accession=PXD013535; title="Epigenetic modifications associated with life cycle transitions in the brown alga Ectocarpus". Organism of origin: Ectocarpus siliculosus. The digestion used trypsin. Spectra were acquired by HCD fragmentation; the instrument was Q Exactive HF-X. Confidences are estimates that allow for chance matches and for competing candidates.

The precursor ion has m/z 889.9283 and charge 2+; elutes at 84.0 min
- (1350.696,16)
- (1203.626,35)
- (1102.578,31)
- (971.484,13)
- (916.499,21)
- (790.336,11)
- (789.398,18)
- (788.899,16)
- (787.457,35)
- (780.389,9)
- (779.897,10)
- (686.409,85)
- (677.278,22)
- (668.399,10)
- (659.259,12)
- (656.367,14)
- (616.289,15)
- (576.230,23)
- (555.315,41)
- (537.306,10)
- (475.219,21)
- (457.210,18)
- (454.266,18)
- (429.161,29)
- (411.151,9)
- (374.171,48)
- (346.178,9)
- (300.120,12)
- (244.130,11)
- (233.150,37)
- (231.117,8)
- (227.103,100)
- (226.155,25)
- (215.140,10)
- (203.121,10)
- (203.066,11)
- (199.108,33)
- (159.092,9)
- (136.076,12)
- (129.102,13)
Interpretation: SDPEFTWETPKDLTL (confident, 99%)
PTMs: none; Elemental formula: C81H119N17O28; Monoisotopic mass: 1777.8410 Da; Precursor error: +0.6 ppm; Share of listed intensity explained: 85%; Protein: S-adenosylmethionine synthase (SAMS1, D7FN56); Location: 383-397; Neutral mass: 1777.842 Da
Explained peaks: y2 = 233.150 | y6 = 686.409 | y7 = 787.457 | y8 = 916.499 | y9 = 1102.578 | y10 = 1203.626 | y11 = 1350.696 | y13^2 = 788.899 | b2 = 203.066 | b3 = 300.120 | b4 = 429.161 | b5 = 576.230 | b6 = 677.278 | y2-H2O = 215.140 | y6-H2O = 668.399 | y13-H2O^2 = 779.897 | y13-NH3^2 = 780.389 | b4-H2O = 411.151 | internal-TP = 199.108 | internal-PK = 226.155 | internal-PE = 227.103 | internal-KD = 244.130 | internal-PEF = 374.171 | internal-PKDL = 454.266 | internal-PEFT = 475.219 | internal-PKDLT = 555.315 | internal-PEFTWE = 790.336 | immonium W = 159.092 | y13^2 isotope = 789.398